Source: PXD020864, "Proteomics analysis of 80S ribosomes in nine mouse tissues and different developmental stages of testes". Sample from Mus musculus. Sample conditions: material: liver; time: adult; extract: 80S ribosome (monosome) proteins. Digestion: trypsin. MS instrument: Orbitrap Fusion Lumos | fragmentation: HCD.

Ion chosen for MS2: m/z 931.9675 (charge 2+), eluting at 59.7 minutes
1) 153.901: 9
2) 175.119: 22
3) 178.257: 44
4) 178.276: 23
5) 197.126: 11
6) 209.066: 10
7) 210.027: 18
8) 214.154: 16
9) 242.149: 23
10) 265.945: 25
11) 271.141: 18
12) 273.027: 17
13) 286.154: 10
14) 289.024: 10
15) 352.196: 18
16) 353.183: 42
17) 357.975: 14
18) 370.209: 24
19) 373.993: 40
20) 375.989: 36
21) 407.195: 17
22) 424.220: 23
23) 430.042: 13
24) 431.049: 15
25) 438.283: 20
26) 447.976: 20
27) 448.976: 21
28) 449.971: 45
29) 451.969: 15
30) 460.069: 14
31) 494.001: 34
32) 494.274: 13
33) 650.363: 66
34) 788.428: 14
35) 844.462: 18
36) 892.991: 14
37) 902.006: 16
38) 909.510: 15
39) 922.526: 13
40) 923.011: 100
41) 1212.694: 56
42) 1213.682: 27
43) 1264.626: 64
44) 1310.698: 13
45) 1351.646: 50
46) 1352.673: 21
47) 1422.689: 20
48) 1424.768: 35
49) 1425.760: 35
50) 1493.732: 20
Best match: QLQAASPEFTQAAIMEK [strong]
Modified residues: none; Chemical formula: C81H131N21O27S; Error: -2.1 ppm; Backbone bonds with an ion: 6 of 16; Taxon: Mus musculus; Measured neutral mass: 1861.920 Da
Peak labels: 407.195 -> y3 +MEK | 1264.626 -> y11 | 1351.646 -> y12 +S | 1422.689 -> y13 +A | 1493.732 -> y14 +A | 242.149 -> b2 +QL | 370.209 -> b3 +Q | 352.196 -> b3-H2O | 353.183 -> b3-NH3 | 424.220 -> b4-NH3 | 494.274 -> b5-H2O | 214.154 -> a2 | 271.141 -> QAA internal